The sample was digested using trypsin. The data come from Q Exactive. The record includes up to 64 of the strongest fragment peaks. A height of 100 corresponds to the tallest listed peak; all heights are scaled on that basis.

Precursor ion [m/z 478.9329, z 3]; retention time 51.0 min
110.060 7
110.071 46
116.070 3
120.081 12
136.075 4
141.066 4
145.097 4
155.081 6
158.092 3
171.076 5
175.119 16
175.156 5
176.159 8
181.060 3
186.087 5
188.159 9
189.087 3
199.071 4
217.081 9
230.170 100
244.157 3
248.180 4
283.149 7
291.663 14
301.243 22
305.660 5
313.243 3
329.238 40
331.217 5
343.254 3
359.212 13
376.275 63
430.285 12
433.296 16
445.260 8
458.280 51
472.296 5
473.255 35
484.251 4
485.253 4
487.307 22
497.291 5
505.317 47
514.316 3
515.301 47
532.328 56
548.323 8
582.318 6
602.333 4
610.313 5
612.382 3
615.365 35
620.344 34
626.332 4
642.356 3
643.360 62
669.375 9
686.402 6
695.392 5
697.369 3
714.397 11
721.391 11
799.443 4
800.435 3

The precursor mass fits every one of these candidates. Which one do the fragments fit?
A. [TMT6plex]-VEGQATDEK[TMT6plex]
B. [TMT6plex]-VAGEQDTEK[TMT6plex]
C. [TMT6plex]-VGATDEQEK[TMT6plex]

[TMT6plex]-VEGQATDEK[TMT6plex], labeled A. Compare the matched b and y ions: 9 for A, 5 for B and 3 for C.

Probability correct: 99%
Annotation:
- y1+ +K[TMT6plex], 376.275
- y2+ +E, 505.317
- y3+ +D, 620.344
- y4+ +T, 721.391
- b1+ +[TMT6plex]-V, 329.238
- b2+ +E, 458.280
- b3+ +G, 515.301
- b4+ +Q, 643.360
- b5+ +A, 714.397
- y2-H2O++, 244.157
- y3-H2O+, 602.333
- b3-H2O+, 497.291
- b4-NH3+, 626.332
- b5-NH3+, 697.369
- a1+, 301.243
- a2+, 430.285
- a3+, 487.307
- a4+, 615.365
- a5+, 686.402
- p-NH3+++, 473.255
- internal GQ-CO, 158.092
- internal GQ, 186.087
- internal TD-CO, 189.087
- internal TD-H2O, 199.071
- internal TD, 217.081
- whole tag, 230.170